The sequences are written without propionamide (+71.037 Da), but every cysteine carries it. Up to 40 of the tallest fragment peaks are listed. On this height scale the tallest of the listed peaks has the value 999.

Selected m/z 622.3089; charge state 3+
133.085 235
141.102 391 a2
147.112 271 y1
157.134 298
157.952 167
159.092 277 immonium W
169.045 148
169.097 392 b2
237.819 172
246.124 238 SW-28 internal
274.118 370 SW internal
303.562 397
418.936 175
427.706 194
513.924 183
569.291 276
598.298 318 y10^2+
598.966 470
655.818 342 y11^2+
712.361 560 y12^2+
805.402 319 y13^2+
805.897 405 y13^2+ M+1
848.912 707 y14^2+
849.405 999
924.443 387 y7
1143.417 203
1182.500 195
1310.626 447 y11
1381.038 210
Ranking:
1. APSWIDTGLSEM[Dioxidation]RLEK [0.35]

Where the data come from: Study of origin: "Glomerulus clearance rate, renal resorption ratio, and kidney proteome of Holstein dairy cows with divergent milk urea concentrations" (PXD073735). Biological source: Bos taurus. Digestion enzyme: trypsin. Tandem mass spectra were obtained on Q Exactive HF.